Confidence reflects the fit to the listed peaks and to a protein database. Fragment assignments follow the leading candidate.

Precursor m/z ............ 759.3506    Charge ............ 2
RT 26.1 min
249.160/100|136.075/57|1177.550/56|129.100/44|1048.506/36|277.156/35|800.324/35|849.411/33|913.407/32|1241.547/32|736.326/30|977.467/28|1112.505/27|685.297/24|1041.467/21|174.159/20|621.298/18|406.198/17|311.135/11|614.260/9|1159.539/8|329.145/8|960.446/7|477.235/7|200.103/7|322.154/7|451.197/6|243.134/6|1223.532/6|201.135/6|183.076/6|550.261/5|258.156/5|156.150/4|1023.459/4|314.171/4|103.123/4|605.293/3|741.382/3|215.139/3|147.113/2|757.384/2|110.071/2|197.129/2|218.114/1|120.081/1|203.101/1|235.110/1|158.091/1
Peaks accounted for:
322.154	y2
451.197	y3
614.260	y4
685.297	y5
800.324	y6
913.407	y7
1041.467	y8
1112.505	y9
1241.547	y10
277.156	b2
406.198	b3
477.235	b4
605.293	b5
158.091	y1-NH3
258.156	y2-CH4SO
550.261	y4-CH4SO
621.298	y5-CH4SO
736.326	y6-CH4SO
849.411	y7-CH4SO
977.467	y8-CH4SO
1023.459	y8-H2O
1048.506	y9-CH4SO
1177.550	y10-CH4SO
1223.532	y10-H2O
249.160	a2
200.103	int. AQ
215.139	int. IE-CO
235.110	int. AY
243.134	int. IE
311.135	int. EAQ-H2O
314.171	int. IEA
329.145	int. EAQ
136.075	Y immonium
First choice: YIEAQLDAYEM(+15.99)R
Chance of being right: 0.99
Modifications: oxidation on M11
Chemical formula: C66H100N16O23S
Monoisotopic mass: 1516.6868 Da
Precursor error: -0.1 ppm
Intensity explained: 86%
Bond coverage: 9 of 11
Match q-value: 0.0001
Stretches of unproven order: Y1-I2, M11-R12

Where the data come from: The digestion used trypsin.